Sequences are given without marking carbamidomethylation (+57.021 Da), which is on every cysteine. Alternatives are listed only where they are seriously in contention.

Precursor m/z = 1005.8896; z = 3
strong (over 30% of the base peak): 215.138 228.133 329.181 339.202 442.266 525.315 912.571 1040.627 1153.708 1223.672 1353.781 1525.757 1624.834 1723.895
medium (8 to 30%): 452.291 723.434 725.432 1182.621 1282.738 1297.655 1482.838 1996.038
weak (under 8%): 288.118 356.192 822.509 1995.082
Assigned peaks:
525.315: y5
725.432: y7
1182.621: y11
1297.655: y12
1525.757: y14
1624.834: y15
1723.895: y16
1995.082: y19
1223.672: y24^2+
215.138: b2
329.181: b3
442.266: b4
228.133: int(LN)
339.202: int(LQP)
356.192: int(NLQ)
Candidates, best first:
1. TLNLQPGAIITGIVVDIDGDWVTVHAGLK, 90%
Theoretical neutral mass: 3014.6441 Da; Intensity explained: 61%; Cleavages seen: 12 of 28; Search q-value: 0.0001; Protein: 30S ribosomal protein S1 (rpsA, Q88M03); Position in protein: 33-61; Observed mass: 3014.647 Da; Stretches of unproven order: T1-L2, P6-I10, T11-I13, D16-I17, G19-V22, T23-V24, H25-K29

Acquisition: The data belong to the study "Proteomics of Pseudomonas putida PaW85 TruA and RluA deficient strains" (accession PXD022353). Organism: Pseudomonas putida KT2440. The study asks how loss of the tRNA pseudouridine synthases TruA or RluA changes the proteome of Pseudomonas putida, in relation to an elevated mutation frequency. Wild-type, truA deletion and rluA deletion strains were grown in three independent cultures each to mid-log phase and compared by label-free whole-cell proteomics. Sample conditions: strain: PaW85 (KT2440 isogenic); material: whole cells; genotype: truA deletion; medium: M9 glucose + casamino acids; time: mid-log phase. The digest was prepared with trypsin. What were the spectra measured on? LTQ Orbitrap XL.